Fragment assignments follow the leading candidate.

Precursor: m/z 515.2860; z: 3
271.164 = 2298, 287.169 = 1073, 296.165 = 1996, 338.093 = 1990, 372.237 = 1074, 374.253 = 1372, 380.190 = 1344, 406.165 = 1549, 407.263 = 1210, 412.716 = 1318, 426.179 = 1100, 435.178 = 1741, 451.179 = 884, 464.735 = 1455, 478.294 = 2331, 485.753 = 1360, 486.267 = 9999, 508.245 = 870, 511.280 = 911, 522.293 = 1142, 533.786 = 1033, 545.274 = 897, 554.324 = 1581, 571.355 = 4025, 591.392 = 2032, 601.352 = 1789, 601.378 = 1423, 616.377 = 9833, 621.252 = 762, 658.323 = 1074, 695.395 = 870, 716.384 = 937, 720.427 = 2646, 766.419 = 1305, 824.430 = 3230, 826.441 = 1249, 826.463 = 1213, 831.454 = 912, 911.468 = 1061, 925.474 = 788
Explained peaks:
| m/z | ion |
|---|---|
| 407.26 | y3 +FLK |
| 478.29 | y4 +A |
| 591.39 | y5 +I |
| 720.43 | y6 +E |
| 831.45 | y7 +E[Dehydrated] |
| 486.27 | b4 |
| 824.43 | b7 +LNE[Dehydrated] |
| 412.72 | b7²⁺ |
| 533.79 | b9²⁺ +EI |
| 464.74 | y8-NH3²⁺ |
| 695.40 | b6-H2O |
Sequence: RIESLNE[Dehydrated]EIAFLK [0.55]; RIES[Dehydrated]LNEEIAFLK [0.10]; RIE[Dehydrated]SLNEEIAFLK [0.10]
Observed mass: 1542.836 Da

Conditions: Sample: Mus musculus. Experimental condition: material: sperm from caudal epididymis; time: 8 weeks old; multiplexed genotypes: Tmem232 knockout and wild type. Digestion protease: trypsin. The mass spectrometer was timsTOF Pro. Fragment m/z values are singly charged equivalents where a charge could be assigned, and as recorded otherwise.